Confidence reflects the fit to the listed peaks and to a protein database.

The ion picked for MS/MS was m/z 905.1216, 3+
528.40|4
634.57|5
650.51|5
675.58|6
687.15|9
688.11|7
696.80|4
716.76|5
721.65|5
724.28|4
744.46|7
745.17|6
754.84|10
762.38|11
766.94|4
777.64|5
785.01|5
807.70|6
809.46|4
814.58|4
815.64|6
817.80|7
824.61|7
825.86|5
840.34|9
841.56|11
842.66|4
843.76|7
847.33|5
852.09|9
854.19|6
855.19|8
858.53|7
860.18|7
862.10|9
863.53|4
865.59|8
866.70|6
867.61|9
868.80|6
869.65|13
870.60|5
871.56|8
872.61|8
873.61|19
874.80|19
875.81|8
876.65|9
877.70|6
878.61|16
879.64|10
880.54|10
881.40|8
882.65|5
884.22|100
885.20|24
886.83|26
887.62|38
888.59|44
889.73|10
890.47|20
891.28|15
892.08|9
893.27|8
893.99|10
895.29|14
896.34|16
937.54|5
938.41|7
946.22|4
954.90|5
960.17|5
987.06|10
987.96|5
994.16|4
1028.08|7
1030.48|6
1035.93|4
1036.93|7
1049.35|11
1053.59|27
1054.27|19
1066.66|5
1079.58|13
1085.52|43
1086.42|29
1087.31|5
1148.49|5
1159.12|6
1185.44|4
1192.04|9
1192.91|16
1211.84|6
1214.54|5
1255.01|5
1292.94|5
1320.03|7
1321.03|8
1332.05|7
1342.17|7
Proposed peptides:
- TGEEKPVVISADDGM(ox)RPNANVADLAK (high)
Modifications: oxidation on M15
Molecular formula: C113H189N33O42S
Monoisotopic mass: 2712.3389 Da
Precursor error: +1.5 ppm
Share of listed intensity explained: 10%
Backbone bonds with an ion: 7 of 25
Order taken from the database: T1-K5, P6-V7, I9-D12, G14-N20, V21-D23, L24-K26
Peaks accounted for:
y21++	1085.52
b20++	1049.35
y19++	987.06
b8	840.34
y13++	687.15
b23++	1192.04
y14++	744.46
y18++	937.54

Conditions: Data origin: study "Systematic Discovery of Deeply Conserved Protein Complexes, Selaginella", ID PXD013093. The origin of the sample is Selaginella moellendorffii. Experimental condition: run type: fraction series; material: green tissue; extract: native protein extract, size exclusion chromatography; fraction: SEC fraction 23. Proteolytic enzyme: trypsin. Mass spectrometer used: Orbitrap Fusion Lumos. Fragments were measured at unit resolution, so match them within 0.5 m/z.